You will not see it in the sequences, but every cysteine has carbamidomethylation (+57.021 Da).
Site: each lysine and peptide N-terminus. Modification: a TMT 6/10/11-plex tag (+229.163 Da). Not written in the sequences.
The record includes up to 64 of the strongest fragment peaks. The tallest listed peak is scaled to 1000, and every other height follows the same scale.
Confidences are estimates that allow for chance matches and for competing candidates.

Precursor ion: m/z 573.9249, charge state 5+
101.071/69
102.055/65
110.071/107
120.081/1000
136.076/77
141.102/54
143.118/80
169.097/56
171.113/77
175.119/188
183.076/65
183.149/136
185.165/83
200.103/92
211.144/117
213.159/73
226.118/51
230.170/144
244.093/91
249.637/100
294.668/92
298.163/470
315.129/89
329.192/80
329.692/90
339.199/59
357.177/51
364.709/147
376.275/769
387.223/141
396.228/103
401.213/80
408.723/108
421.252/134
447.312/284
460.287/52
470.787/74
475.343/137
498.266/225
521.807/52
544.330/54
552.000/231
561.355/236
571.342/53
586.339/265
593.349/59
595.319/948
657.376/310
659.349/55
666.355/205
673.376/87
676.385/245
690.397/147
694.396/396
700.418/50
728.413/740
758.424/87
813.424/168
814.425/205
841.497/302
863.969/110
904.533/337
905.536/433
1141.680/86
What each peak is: 376.275 [y_1]; 447.312 [y_2]; 561.355 [y_3]; 690.397 [y_4]; 1141.680 [y_8]; 571.342 [y_8^2+]; 863.969 [y_13^2+]; 586.339 [b_4]; 657.376 [b_5]; 728.413 [b_6]; 841.497 [b_7]; 544.330 [y_3-NH3]; 673.376 [y_4-NH3]; 700.418 [a_6]; 315.129 [internal-AQD]; 339.199 [internal-PQL]; 357.177 [internal-IEN]; 101.071 [imm Q]; 102.055 [imm E]; 110.071 [imm H]; 136.076 [imm Y]; 230.170 [intact tag]
Suggested sequence: AGIDAAIVAQDAVYHPQLIENAK 90%
Mods: only the fixed ones
Formula: C123[13C]8H211N31[15N]2O38
Theoretical neutral mass: 2864.5802 Da
Mass error: +2.8 ppm
Share of listed intensity explained: 35%
Bond coverage: 10 of 22
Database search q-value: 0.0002
Protein match: Branched-chain amino acid ABC transporter substrate-binding protein (DQK91_04950, A0A6P1ZNW6)
Location: 243-265
Organism: Oceanidesulfovibrio marinus
Neutral mass: 2864.588 Da
Stretches of unproven order: A1-D4, V8-Q10, D11-H15, P16-I19
Probably mixed in: YLSTPLFAPPPER (3+), giving 175.119 [y_1]; 401.213 [y_3]; 498.266 [y_4]; 593.349 [b_3]; 595.319 [y_5]; 666.355 [y_6]; 694.396 [b_4]; 813.424 [y_7]; 904.533 [b_6]

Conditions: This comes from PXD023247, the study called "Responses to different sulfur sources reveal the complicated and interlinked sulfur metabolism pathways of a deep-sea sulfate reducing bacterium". The sample was sourced from Oceanidesulfovibrio marinus. Conditions of this sample: run type: fraction series; strain: CS1; material: cells. Proteins were cut into peptides with trypsin. The fragmentation method was HCD, and the measurements were made on Q Exactive Plus.